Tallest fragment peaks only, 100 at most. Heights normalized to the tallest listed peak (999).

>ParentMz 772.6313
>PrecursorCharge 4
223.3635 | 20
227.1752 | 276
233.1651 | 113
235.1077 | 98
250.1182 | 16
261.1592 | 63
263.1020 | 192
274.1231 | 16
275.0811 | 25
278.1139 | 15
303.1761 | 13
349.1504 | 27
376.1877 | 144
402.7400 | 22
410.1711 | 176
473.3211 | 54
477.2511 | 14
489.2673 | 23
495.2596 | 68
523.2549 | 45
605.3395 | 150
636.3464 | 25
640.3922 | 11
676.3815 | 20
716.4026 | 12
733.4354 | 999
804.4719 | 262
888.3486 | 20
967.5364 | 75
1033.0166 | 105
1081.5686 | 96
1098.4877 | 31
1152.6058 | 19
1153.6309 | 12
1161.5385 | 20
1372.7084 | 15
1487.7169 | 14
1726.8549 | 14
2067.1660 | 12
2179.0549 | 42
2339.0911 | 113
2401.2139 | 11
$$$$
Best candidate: ILFDFIC[Carbamidomethyl]NPIEHTDGYANYAPYGLRK
Reliability: near certain, 99%
Modified residues: carbamidomethylation on C7
Chemical formula: C143H207N35O40S
Explained intensity: 89%
Cleavages seen: 14 of 25
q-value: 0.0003
Protein match: Radical SAM domain protein (NVIE_028400, A0A060HKS1)
Location: 56-81
Organism: Nitrososphaera viennensis
Fragment assignments:
ion	m/z
y4	473.3211
y6	733.4354
y7	804.4719
y7++	402.7400
y8	967.5364
y9	1081.5686
y10	1152.6058
y12	1372.7084
y13	1487.7169
y18++	1033.0166
y19	2179.0549
y20	2339.0911
b2	227.1752
b4	489.2673
b5	636.3464
y6-NH3	716.4026
y20-NH3++	1161.5385
int. LF-CO	233.1651
int. YA	235.1077
int. NY-CO	250.1182
int. LF	261.1592
int. FD	263.1020
int. IC[Carbamidomethyl]	274.1231
int. C[Carbamidomethyl]N	275.0811
int. NY	278.1139
int. YAN	349.1504
int. LFD	376.1877
int. FDF	410.1711
int. LFDF	523.2549

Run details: Source species: Nitrososphaera viennensis EN76. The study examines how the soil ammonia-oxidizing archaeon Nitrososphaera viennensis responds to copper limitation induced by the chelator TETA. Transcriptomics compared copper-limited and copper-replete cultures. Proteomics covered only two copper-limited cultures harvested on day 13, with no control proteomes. Conditions of this sample: strain: EN76; material: cells; treatment: copper limitation (TETA chelator); time: 13 days; extract: TRIzol protein extract. Protein cleavage by trypsin. Data were collected on Q Exactive Plus. Fragments with a clear isotope pattern were recalculated as singly charged ions.